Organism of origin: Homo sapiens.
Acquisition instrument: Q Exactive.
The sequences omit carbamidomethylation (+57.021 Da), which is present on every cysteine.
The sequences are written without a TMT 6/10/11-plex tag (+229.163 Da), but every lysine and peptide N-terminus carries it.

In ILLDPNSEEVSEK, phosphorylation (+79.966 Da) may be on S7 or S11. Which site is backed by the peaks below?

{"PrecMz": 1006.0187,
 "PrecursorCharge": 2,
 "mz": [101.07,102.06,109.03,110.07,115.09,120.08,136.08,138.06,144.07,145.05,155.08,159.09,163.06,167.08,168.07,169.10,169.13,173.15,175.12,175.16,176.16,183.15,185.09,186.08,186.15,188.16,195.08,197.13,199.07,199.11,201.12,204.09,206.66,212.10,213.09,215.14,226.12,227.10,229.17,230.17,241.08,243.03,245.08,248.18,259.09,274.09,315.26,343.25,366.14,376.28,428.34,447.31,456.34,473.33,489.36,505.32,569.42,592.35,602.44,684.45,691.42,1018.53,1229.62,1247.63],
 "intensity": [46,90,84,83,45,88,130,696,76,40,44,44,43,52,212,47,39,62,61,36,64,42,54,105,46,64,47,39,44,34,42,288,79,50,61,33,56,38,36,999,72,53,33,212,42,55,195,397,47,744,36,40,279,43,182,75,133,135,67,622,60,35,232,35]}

A modification at S7 accounts for y3 at 592.35 and y4 at 691.42, whereas one at S11 does not. The answer is S7, corresponding to ILLDPNS[Phospho]EEVSEK.

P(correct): 0.99
Assignments: 102.06 Imm-E | 230.17 whole tag | 315.26 a1 | 343.25 b1 | 376.28 y1 | 428.34 a2 | 456.34 b2 | 505.32 y2 | 569.42 b3 | 592.35 y3 | 684.45 b4 | 691.42 y4 | 1018.53 y7-H3PO4 | 1229.62 y9-H3PO4